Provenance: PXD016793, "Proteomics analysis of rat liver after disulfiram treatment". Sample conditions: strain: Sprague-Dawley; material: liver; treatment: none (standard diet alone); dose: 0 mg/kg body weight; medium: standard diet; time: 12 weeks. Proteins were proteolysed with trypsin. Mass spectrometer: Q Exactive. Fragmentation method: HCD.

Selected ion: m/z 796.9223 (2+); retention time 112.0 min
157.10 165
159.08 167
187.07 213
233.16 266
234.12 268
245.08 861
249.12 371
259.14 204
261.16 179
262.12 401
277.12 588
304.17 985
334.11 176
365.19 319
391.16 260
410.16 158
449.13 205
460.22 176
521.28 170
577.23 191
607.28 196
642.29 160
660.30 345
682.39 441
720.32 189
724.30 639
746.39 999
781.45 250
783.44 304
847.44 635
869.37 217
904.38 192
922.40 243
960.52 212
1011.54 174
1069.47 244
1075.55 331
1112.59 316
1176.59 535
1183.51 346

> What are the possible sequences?
GVFLTDITPQGVAM[+15.9949]K
Confidence: confident, 99%

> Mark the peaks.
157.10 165 b_2
159.08 167 none
187.07 213 none
233.16 266 none
234.12 268 none
245.08 861 none
249.12 371 none
259.14 204 none
261.16 179 none
262.12 401 none
277.12 588 none
304.17 985 b_3
334.11 176 none
365.19 319 y_3
391.16 260 none
410.16 158 none
449.13 205 none
460.22 176 none
521.28 170 none
577.23 191 none
607.28 196 none
642.29 160 none
660.30 345 none
682.39 441 y_7-CH4SO
720.32 189 none
724.30 639 none
746.39 999 y_7
781.45 250 none
783.44 304 y_8-CH4SO
847.44 635 y_8
869.37 217 none
904.38 192 none
922.40 243 none
960.52 212 y_9
1011.54 174 y_10-CH4SO
1069.47 244 none
1075.55 331 y_10
1112.59 316 y_11-CH4SO
1176.59 535 y_11
1183.51 346 none

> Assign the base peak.
At m/z 746.39 the ion is y_7, which denotes the last 7 residues (PQGVAMK), charge 1+.

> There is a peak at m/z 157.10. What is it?
m/z 157.10, ion b_2, the first 2 residues (GV), charge 1+.